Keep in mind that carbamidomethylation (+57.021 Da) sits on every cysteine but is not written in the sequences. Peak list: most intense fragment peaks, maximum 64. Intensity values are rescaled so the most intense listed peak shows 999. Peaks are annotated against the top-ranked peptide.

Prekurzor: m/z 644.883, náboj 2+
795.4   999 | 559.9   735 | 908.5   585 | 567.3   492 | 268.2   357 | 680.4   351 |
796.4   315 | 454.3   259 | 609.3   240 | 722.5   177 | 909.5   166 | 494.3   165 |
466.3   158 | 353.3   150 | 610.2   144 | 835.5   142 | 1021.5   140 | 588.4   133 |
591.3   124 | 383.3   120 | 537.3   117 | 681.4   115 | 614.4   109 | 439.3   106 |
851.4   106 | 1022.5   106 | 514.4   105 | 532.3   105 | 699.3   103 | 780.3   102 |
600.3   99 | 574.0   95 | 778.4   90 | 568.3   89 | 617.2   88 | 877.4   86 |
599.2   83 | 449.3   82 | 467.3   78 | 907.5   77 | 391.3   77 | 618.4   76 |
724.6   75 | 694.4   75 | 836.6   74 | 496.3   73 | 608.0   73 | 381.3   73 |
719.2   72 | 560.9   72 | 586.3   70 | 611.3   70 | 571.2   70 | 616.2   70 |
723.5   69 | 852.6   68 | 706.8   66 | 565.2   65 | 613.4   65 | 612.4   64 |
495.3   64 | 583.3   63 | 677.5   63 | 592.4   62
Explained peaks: 383.3 [y3 +DSR[+6.0201]], 454.3 [y4 +A], 567.3 [y5 +L], 680.4 [y6 +I], 795.4 [y7 +D], 908.5 [y8 +L], 559.9 [y10++ +PL], 588.4 [y11++ +G], 381.3 [b4], 494.3 [b5 +L], 609.3 [b6 +D], 722.5 [b7 +I], 835.5 [b8 +L], 778.4 [y7-NH3], 591.3 [b6-H2O], 353.3 [a4], 466.3 [a5], 694.4 [a7], 268.2 [y2 or b3], 1021.5 [y9 or b10], 495.3 [b5 M+1], 568.3 [y5 M+1], 592.4 [b6-H2O M+1], 681.4 [y6 M+1], 723.5 [b7 M+1], 796.4 [y7 M+1], 836.6 [b8 M+1], 909.5 [y8 M+1]
Peptide: LGPLLDILADSR[+6.0201]
Estimated probability: 99%
Theoretical neutral mass: 1287.7494 Da
Intensity explained: 68%
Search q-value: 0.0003
Source protein: Mannosyl-oligosaccharide glucosidase (MOGS, Q13724)
Protein positions: 709-720
Taxon: Homo sapiens
Neutral mass: 1287.751 Da
Stretches of unproven order: P3-L4, D10-R12

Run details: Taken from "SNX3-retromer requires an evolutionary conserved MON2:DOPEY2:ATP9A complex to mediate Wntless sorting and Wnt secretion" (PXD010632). This sample is of Homo sapiens origin. Protein digestion was performed with trypsin. The peptide ions were fragmented by CID; the mass spectrometer was LTQ Orbitrap Velos. Expect fragment mass errors of up to 0.5 m/z.